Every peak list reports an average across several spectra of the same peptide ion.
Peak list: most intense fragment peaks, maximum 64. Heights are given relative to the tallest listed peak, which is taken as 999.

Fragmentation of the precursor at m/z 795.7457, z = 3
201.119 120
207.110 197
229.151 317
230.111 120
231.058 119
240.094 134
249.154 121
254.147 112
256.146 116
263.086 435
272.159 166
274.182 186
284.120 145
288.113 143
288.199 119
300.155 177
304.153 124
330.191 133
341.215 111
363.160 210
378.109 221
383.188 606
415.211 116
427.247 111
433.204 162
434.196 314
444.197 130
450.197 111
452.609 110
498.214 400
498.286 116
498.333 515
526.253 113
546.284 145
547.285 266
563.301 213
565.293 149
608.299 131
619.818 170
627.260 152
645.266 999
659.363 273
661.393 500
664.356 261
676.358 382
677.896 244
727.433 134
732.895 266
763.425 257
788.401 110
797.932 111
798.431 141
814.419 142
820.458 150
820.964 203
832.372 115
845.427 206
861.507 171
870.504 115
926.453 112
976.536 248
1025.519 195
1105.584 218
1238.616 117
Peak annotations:
y2 +DE: 263.086
y3 +D: 378.109
y6 +PGL: 645.266
b6: 565.293
b7 +V: 664.356
b8 +V: 763.425
b10 +FD: 1025.519
b12 +VN: 1238.616
y6-H2O: 627.260
b6-H2O: 547.285
int. NLL: 341.215
int. PGLD: 383.188
int. PGLDD: 498.214
Peptide candidates:
1. VPPSSPVVFDVNLLYIPGLDDE [90%]
PTMs: none
Matched intensity: 32%
Bonds covered: 8 of 21

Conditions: The sample was obtained from Zea mays. The method of fragmentation was CID.